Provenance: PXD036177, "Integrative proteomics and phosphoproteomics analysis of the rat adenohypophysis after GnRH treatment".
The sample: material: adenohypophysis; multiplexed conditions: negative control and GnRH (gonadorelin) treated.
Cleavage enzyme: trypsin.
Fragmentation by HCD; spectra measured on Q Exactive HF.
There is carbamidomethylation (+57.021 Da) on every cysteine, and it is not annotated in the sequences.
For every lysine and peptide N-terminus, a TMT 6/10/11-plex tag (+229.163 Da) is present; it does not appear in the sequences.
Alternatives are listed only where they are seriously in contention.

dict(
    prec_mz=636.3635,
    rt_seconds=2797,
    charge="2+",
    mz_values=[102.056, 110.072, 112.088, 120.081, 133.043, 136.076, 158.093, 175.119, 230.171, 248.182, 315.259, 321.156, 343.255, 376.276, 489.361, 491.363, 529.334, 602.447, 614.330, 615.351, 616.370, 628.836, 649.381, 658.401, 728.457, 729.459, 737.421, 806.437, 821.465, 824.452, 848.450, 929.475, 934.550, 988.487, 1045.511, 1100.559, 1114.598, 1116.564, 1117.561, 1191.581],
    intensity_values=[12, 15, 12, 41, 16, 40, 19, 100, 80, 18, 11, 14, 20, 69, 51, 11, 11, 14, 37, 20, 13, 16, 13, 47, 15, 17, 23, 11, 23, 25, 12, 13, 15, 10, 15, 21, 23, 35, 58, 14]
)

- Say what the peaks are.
  175.119 = y1; 614.330 = y4; 929.475 = y7; 343.255 = b1; 658.401 = b4; 821.465 = b5; 934.550 = b6; 158.093 = y1-17; 321.156 = y2-17; 315.259 = a1; 112.088 = immonium R-17; 136.076 = immonium Y; 230.171 = cleaved tag

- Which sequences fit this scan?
  #1 LLSDYLYR | 99%

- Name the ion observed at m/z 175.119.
  Peak at m/z 175.119, assigned y1: the last residue (R), charge 1+.

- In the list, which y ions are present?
  y1, y4 and y7.